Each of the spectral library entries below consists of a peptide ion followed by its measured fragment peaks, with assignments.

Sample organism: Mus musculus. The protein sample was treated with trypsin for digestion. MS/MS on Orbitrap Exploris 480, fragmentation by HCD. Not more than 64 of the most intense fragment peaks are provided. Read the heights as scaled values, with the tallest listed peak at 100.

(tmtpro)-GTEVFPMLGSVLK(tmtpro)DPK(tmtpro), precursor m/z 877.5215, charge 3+
120.08[10%] imm(F)
159.09[2%]
173.15[2%]
201.11[3%] int. PM-CO
229.10[5%] int. PM
230.17[20%]
232.18[3%]
233.18[6%]
305.21[13%] tag ion
342.18[3%] int. PML
362.24[6%] b1
387.24[2%]
388.29[9%]
394.25[2%]
399.21[3%] int. PMLG
418.30[2%]
419.74[2%]
435.29[2%] a2
451.32[11%] y1
461.30[2%]
463.28[6%] b2
468.26[5%]
547.37[4%]
548.34[6%] int. K(tmtpro)D
548.37[100%] y2
564.33[5%] a3
567.30[2%]
591.32[2%]
592.33[33%] b3
604.90[4%] y5²⁺
645.39[2%] y3-H2O
661.42[6%] int. LK(tmtpro)D
663.40[21%] y3
673.39[2%] b4-H2O
691.40[46%] b4
726.46[2%] y8²⁺
760.49[2%] int. VLK(tmtpro)D
783.00[2%] y9²⁺
810.47[9%] a5
820.45[3%] b5-H2O
838.46[52%] b5
847.52[3%]
897.05[4%] y11²⁺
904.54[7%]
935.52[2%] b6
970.58[2%] y12²⁺
984.58[2%] b13²⁺
1017.63[3%]
1042.09[8%] b14²⁺
1066.56[9%] b7
1095.70[5%] y4
1130.69[3%]
1179.64[4%] b8
1208.79[3%] y5
1235.71[3%]
1237.21[2%]
1245.72[13%]
1323.70[2%] b10
1392.79[4%]
1451.91[2%] y8
1637.97[2%]
1793.09[2%] y11
1923.05[2%]
1927.05[2%]
ID confidence: 0.99

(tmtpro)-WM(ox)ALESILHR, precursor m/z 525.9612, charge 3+
102.06[8%] imm(E)
110.07[47%] imm(H)
112.09[4%] imm(R-NH3)
116.07[4%]
120.08[4%]
155.09[4%]
156.08[6%]
157.13[8%]
158.09[9%] y1-NH3
173.13[9%]
175.12[62%] y1
199.07[4%]
223.16[4%] int. LH-CO
225.10[4%]
232.15[7%]
234.12[4%]
243.13[4%] int. LE
246.15[6%]
251.15[13%] int. LH
252.15[16%]
261.14[10%]
265.16[27%]
273.67[44%]
277.14[6%]
278.13[6%]
287.67[7%]
295.15[24%] y2-NH3
305.21[13%] tag ion
309.19[10%]
312.16[6%] int. LES-H2O
312.18[24%] y2
319.67[32%]
322.24[4%]
330.17[7%] int. LES
362.24[4%]
365.23[4%]
365.73[13%]
374.24[10%]
408.24[11%] y3-NH3
425.26[45%] y3
445.27[7%]
451.27[4%] int. SILH
463.30[16%] a1
490.29[4%]
491.29[74%] b1
507.29[13%]
509.27[39%]
538.35[22%] y4
574.33[24%] b2-CH4SO
608.35[6%] y5-NH3
617.37[8%]
625.38[84%] y5
638.33[76%] b2
645.37[30%] b3-CH4SO
681.37[19%] a3
708.37[5%]
709.37[85%] b3
719.38[5%]
736.41[26%] y6-H2O
754.42[100%] y6
758.45[5%] b4-CH4SO
822.45[7%] b4
867.51[25%] y7
938.54[17%] y8
ID confidence: 0.99